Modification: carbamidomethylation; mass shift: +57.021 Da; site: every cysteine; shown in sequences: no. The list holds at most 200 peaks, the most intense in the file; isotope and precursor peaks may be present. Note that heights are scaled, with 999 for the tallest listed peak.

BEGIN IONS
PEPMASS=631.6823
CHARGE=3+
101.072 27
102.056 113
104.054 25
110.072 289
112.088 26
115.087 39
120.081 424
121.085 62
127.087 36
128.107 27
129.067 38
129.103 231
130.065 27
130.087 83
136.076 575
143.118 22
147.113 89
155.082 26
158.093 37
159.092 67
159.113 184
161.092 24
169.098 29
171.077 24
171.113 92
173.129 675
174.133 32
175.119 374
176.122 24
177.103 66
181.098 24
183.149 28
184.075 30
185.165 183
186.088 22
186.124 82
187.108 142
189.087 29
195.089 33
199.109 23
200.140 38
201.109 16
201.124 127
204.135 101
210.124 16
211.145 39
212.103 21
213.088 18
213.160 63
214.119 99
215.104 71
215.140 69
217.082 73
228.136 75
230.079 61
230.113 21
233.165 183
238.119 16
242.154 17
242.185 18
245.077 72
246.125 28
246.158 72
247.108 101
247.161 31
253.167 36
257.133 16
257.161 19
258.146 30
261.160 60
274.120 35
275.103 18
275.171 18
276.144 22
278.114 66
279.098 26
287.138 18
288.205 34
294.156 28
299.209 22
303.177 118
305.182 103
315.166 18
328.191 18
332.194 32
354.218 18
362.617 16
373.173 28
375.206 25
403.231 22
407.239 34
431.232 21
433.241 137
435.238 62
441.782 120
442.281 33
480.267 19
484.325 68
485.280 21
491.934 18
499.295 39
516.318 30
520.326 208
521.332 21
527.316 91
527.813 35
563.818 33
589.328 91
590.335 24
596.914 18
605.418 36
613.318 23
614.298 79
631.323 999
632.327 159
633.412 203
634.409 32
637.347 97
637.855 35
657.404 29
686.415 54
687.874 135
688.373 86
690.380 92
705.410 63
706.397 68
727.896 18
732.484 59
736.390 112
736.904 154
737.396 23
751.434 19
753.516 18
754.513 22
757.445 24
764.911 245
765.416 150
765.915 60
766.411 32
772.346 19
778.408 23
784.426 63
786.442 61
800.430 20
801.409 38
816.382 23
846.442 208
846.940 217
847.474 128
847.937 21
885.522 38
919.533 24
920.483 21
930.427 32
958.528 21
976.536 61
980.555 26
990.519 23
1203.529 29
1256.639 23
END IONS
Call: HGVLLIVDEVQTGVGATGK (90%)
PTMs: none
Molecular formula: C83H141N23O27
Calculated monoisotopic mass: 1892.0367 Da
Precursor mass error: -6.2 ppm
Matched intensity: 20%
Bond coverage: 13 of 18
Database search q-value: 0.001
Annotation:
| m/z | ion |
|---|---|
| 101.072 | imm. Q |
| 102.056 | imm. E |
| 110.072 | imm. H |
| 129.103 | y1-H2O |
| 130.087 | y1-NH3 |
| 147.113 | y1 |
| 186.124 | y2-H2O |
| 187.108 | y2-NH3 |
| 195.089 | b2 |
| 204.135 | y2 |
| 258.146 | y6-NH3++ |
| 276.144 | b3-H2O |
| 294.156 | b3 |
| 305.182 | y3 |
| 407.239 | b4 |
| 433.241 | y5 |
| 520.326 | b5 |
| 521.332 | b5 iso1 |
| 589.328 | y7 |
| 590.335 | y7 iso1 |
| 605.418 | a6 |
| 633.412 | b6 |
| 690.380 | y8 |
| 732.484 | b7 |
| 800.430 | y9-H2O |
| 801.409 | y9-NH3 |
| 958.528 | b9-H2O |
| 976.536 | b9 |

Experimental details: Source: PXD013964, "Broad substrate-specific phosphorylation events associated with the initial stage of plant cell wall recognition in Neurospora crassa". The material is from Neurospora crassa. Experimental condition: strain: FGSC 2489; genotype: wild type; medium: Vogel's salts, pre-grown on 2% sucrose; treatment: D-xylose; dose: 2 mM; time: 2 minute. Protein digestion was performed with trypsin. Spectra were acquired on Q Exactive.